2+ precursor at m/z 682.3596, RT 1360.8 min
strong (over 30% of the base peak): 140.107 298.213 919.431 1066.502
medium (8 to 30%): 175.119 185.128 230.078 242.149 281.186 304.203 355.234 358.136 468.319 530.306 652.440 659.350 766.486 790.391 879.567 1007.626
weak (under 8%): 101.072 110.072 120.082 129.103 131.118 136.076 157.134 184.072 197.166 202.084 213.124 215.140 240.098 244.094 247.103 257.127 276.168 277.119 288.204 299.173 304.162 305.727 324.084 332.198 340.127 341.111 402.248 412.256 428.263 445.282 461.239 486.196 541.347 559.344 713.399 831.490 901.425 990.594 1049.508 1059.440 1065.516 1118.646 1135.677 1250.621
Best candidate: IK(+56.03)FEMEQNLR (90%)
Mods: propionylation on K2
Chemical formula: C60H98N16O18S
Calculated monoisotopic mass: 1362.6966 Da
Explained intensity: 45%
Cleavages seen: 9 of 9
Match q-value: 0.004
Organism: Homo sapiens
Order taken from the database: none
Fragment assignments: y(1) (175.12), y(2) (288.20), y(3) (402.25), y(4) (530.31), y(5) (659.35), y(6) (790.39), y(7) (919.43), y(8) (1066.50), y(9) (1250.62), b(2) (298.21), b(3) (445.28), y(7)-H2O (901.43), b(2)-NH3 (281.19), int. FE (277.12), int. K(+56.03)F-CO (304.20), int. K(+56.03)F (332.20), int. K(+56.03)FE (461.24), imm(Q) (101.07), imm(F) (120.08)

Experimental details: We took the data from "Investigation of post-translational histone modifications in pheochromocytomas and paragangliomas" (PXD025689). This sample is of Homo sapiens origin. Sample details: extract: histone enrichment, propionylation and phenyl isocyanate derivatisation. The digestion used trypsin. The experiment used Q Exactive HF as its mass spectrometer.